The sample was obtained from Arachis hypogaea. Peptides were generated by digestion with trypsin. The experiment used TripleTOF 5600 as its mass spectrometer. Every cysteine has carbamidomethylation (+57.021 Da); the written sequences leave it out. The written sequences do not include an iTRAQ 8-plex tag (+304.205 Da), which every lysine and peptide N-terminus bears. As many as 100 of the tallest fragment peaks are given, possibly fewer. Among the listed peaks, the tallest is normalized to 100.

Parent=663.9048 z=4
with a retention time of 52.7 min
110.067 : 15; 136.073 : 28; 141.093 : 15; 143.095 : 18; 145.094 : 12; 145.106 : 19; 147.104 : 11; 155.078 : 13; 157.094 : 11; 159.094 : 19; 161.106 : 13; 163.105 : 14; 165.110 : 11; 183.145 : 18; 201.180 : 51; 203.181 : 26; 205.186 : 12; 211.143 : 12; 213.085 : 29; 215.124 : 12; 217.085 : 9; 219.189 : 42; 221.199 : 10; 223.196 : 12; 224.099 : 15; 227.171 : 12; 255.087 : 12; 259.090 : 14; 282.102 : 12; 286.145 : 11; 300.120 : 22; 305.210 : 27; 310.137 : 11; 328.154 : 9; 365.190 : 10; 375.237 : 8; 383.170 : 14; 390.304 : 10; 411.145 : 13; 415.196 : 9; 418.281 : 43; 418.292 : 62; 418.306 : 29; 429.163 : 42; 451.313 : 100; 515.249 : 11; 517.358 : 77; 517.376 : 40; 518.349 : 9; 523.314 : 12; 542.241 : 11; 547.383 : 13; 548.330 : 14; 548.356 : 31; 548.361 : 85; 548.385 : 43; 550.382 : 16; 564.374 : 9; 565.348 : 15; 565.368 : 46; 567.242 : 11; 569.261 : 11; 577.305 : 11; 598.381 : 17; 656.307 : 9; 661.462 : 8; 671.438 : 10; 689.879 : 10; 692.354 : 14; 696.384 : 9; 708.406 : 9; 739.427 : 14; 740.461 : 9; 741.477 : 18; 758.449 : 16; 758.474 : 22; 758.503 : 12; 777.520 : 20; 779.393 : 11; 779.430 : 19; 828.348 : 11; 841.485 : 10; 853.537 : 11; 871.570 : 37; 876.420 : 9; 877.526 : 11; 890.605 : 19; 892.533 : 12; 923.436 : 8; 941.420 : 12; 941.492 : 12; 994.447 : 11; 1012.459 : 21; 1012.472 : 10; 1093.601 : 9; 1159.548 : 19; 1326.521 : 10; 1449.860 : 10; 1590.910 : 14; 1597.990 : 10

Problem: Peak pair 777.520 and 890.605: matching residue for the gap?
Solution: Measured gap 113.085 versus residue mass 113.084: a match to leucine or isoleucine (L/I).

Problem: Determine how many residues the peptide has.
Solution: Peptide length = 20 residues.

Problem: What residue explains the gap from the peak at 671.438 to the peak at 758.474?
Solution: The residue matching the gap of 87.036 is serine (S), residue mass 87.032.

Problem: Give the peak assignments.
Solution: y1 (451.313); y2 (565.368); y4 (777.520); y5 (890.605); y12 (1597.990); b1 (418.292); b2 (517.358); b4 (671.438); b5 (758.474); b6 (871.570); y2-NH3 (548.330); y7-NH3++ (550.382); b5-H2O (740.461); b6-H2O (853.537); a1 (390.304); internal PTE (328.154); internal PSPTEG (569.261)

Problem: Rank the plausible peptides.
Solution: IVPGSLPSPTEGPIILLVNK
Assignment confidence: 0.99
Close rivals: none close

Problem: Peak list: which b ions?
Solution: b1, b2, b4, b5 and b6.

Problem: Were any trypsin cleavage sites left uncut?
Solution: It has none.